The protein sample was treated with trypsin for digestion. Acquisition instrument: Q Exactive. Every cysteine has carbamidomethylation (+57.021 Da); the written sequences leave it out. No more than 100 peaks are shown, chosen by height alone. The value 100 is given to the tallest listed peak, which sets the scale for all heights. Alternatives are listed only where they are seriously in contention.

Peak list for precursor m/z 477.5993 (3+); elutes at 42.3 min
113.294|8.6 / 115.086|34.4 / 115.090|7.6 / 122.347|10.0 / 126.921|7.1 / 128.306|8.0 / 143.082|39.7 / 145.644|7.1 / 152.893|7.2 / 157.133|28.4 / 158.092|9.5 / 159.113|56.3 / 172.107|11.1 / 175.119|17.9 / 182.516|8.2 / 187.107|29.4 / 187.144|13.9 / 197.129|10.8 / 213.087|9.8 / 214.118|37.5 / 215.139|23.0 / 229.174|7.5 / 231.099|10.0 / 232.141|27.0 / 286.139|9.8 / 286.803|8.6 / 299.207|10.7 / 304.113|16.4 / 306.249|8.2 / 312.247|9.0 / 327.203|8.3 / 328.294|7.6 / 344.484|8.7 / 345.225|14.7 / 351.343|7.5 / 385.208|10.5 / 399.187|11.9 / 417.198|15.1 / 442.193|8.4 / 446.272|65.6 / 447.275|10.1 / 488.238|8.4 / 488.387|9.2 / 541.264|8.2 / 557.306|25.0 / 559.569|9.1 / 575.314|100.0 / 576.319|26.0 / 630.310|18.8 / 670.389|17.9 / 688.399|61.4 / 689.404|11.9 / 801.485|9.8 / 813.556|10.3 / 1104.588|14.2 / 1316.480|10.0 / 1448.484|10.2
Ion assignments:
575.314: y5
446.272: y4
688.399: y6
143.082: b2
214.118: b3
115.086: a2
232.141: y2
576.319: y5+i
557.306: y5-H2O
215.139: int IT
630.310: b7
670.389: y6-H2O
175.119: y1
304.113: int TSD
417.198: int ITSD
345.225: y3
1104.588: y10
187.144: int IT-CO
689.404: y6+i
197.129: int IT-H2O
299.207: a4
447.275: y4+i
231.099: int ET
801.485: y7
213.087: int ET-H2O
158.092: y1-NH3
327.203: b4
Assignment: AAAITSDILETLGR
Reliability: high
Mods: none
Elemental formula: C61H107N17O22
Theoretical neutral mass: 1429.7777 Da
Share of listed intensity explained: 65%
Neutral mass: 1429.776 Da
Residues the ladder does not order: T5-D7